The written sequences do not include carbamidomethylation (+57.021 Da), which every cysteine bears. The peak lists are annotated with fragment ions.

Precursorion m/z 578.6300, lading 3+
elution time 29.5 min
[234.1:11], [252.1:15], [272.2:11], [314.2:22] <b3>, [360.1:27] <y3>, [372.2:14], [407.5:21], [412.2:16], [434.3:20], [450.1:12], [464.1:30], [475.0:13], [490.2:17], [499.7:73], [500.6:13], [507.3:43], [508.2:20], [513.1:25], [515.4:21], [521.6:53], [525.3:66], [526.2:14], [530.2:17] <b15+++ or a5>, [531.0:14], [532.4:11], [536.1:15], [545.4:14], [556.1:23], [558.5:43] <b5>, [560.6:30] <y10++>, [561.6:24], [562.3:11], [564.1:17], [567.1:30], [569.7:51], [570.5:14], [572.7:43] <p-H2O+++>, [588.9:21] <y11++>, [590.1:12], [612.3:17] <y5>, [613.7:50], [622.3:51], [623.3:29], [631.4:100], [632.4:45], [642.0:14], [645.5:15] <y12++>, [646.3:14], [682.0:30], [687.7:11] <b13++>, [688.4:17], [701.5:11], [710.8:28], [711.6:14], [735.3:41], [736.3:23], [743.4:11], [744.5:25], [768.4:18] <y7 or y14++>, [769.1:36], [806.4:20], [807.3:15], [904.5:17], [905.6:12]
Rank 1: TPDMIGHTIGVHDGRK 0.99
Formula: C73H120N24O23S; Mass error: +0.2 ppm; Share of listed intensity explained: 16%; Protein match: Small ribosomal subunit protein uS19 (rpsS, U1GDL4); Precursor neutral mass: 1732.868 Da; Termini: one end was not made by the enzyme; Residues whose order the peaks leave open: T1-D3, H7-V11, H12-D13, G14-K16

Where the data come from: The sample comes from Cutibacterium granulosum DSM 20700. The protease used was trypsin. Instrument = Orbitrap Fusion Lumos; fragmentation = CID. The fragment scans are low resolution (about ±0.5 m/z).